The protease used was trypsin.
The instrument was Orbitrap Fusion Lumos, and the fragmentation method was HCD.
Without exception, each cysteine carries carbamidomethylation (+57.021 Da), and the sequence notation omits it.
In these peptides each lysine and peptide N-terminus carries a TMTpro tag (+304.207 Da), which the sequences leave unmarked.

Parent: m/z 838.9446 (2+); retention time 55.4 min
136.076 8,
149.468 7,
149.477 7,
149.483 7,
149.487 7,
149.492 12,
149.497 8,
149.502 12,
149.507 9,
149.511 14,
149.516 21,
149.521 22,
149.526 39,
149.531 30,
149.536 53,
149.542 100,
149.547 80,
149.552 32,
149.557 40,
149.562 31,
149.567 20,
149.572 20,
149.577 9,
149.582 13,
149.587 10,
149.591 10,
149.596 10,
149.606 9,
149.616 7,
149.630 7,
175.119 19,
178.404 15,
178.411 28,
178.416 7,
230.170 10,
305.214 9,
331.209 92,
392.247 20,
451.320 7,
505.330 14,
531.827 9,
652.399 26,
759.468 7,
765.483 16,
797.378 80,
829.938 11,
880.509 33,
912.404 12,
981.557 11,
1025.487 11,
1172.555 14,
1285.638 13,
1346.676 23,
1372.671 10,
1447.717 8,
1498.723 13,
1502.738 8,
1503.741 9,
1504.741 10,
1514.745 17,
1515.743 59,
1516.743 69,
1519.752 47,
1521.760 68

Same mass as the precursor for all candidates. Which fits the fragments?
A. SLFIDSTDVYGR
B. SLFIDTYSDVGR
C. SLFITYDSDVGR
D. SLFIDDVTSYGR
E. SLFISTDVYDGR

B
b and y ion matches: 11 for A, 14 for B, 11 for C, 11 for D and 9 for E.

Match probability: 0.99
Matched peaks: 175.119 -> y1, 331.209 -> y3, 797.378 -> y7, 912.404 -> y8, 1025.487 -> y9, 1172.555 -> y10, 1285.638 -> y11, 392.247 -> b1, 505.330 -> b2, 652.399 -> b3, 765.483 -> b4, 880.509 -> b5, 981.557 -> b6, 1346.676 -> b9, 829.938 -> prec-H2O++, 136.076 -> Y immonium, 305.214 -> intact tag